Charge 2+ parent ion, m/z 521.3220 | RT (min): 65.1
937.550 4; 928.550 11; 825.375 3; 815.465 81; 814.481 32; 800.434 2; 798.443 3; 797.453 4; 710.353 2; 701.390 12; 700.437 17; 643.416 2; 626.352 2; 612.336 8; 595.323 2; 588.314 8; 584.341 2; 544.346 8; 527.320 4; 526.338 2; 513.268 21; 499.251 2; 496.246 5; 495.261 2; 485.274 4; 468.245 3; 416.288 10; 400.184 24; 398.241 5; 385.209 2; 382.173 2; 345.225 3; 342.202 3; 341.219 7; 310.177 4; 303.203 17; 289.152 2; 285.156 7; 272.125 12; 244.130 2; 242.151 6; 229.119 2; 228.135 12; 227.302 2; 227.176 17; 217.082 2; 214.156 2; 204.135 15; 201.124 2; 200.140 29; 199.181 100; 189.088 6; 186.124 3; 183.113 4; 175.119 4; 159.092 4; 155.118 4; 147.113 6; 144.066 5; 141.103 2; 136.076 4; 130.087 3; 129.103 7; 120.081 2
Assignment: LIDGVQIVGK, probability 0.90
Modified residues: none
Formula: C47H84N12O14
Calculated monoisotopic mass: 1040.6230 Da
Precursor mass error: +6.2 ppm
Backbone bonds with an ion: 9 of 9
Precursor neutral mass: 1040.629 Da
Order not fixed by the main ion series: none
Peak assignments:
- y1-H2O, 129.103
- y1-NH3, 130.087
- y1, 147.113
- y2-H2O, 186.124
- a2, 199.181
- VQ-CO internal, 200.140
- ID-CO internal, 201.124
- y2, 204.135
- QI-CO internal, 214.156
- b2, 227.176
- VQ internal, 228.135
- ID internal, 229.119
- QI internal, 242.151
- DGV internal, 272.125
- GVQ internal, 285.156
- y3, 303.203
- VQI internal, 341.219
- b3, 342.202
- IDGV internal, 385.209
- GVQI internal, 398.241
- DGVQ internal, 400.184
- y4, 416.288
- y5-NH3, 527.320
- y5, 544.346
- b6, 626.352
- y6, 643.416
- y7, 700.437
- y8-H2O, 797.453
- y8-NH3, 798.443
- y8, 815.465
- y9, 928.550

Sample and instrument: Biological source: Arabidopsis thaliana. Proteolysis: trypsin. Acquisition: HCD on Orbitrap Exploris 480.